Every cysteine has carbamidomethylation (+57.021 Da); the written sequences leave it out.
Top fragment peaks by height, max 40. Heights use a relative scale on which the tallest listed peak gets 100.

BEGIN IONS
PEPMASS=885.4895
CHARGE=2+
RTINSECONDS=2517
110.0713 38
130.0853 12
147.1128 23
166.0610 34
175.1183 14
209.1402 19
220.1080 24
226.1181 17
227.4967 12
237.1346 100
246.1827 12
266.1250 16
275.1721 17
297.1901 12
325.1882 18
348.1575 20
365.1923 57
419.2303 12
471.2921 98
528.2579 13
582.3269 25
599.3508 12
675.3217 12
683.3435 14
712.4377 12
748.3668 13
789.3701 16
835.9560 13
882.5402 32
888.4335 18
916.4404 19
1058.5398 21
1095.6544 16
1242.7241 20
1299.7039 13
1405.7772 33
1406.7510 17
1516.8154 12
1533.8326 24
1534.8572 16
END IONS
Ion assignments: y1 +K = 147.1128, y2 +V = 246.1827, y5 +PGA = 471.2921, y6 +Q = 599.3508, y7 +I = 712.4377, y9 +GL = 882.5402, y11 +NV = 1095.6544, y12 +F = 1242.7241, y13 +Y = 1405.7772, y14 +Q = 1533.8326, y15 2+ +H = 835.9560, b2 +VH = 237.1346, b3 +Q = 365.1923, b4 +Y = 528.2579, b5 +F = 675.3217, b6 +N = 789.3701, b7 +V = 888.4335, b9 +GL = 1058.5398, b11 +IQ = 1299.7039, y1-NH3 = 130.0853, y6-NH3 = 582.3269, y14-NH3 = 1516.8154, a2 = 209.1402, int. QP = 226.1181, int. HQ = 266.1250, int. PGAV = 325.1882, immonium H = 110.0713
Suggested sequence: VHQYFNVGLIQPGAVK (99%)
PTMs: none
Molecular formula: C83H128N22O21
Monoisotopic mass: 1768.9624 Da
Backbone bonds with an ion: 12 of 15
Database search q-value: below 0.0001
From protein: Complement C3 (C3, Q2UVX4)
Position in protein: 1461-1476
Protein's organism: Bos taurus
Neutral mass: 1768.964 Da

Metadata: The sample originates from Bos taurus. Experimental condition: strain: Holstein; material: rumen epithelium. Peptides were produced with trypsin as the protease. MS instrument: Q Exactive HF | fragmentation: HCD.